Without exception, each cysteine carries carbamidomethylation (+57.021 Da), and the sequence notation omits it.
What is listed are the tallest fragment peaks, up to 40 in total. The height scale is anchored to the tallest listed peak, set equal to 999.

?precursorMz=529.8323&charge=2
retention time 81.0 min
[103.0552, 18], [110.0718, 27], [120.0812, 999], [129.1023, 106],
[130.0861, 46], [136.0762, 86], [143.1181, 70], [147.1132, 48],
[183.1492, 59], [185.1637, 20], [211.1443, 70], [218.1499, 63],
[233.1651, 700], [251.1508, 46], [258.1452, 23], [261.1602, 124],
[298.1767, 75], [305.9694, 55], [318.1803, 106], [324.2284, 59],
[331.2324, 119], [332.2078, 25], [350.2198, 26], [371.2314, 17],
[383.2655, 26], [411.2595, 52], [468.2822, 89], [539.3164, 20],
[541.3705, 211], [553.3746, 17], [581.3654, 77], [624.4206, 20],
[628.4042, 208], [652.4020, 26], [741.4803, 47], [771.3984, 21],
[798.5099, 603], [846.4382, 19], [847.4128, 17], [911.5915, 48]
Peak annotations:
147.1132	y1+ +K
218.1499	y2+ +A
331.2324	y3+ +I
541.3705	y5+ +PI
628.4042	y6+ +S
741.4803	y7+ +I
798.5099	y8+ +G
911.5915	y9+ +L
261.1602	b2+ +FL
318.1803	b3+ +G
129.1023	y1-H2O+
130.0861	y1-NH3+
233.1651	a2+
183.1492	internal PI-CO
211.1443	internal PI
258.1452	internal GIS
298.1767	internal ISP
324.2284	internal PII
371.2314	internal LGIS
411.2595	internal ISPI
120.0812	imm. F
Potential peptides:
- FLGISPIIAK (very high)
Modified residues: none | Molecular formula: C52H87N11O12 | Intensity explained: 84% | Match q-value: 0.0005 | Species: Clostridioides difficile | Observed mass: 1057.650 Da

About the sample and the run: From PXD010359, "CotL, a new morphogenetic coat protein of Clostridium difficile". Sampled organism(s): Clostridioides difficile 630. The sample: strain: 630; material: spores; extract: total spore proteins, urea 8 M. For digestion, trypsin was used. Mass spectrometer Q Exactive HF, fragmentation HCD.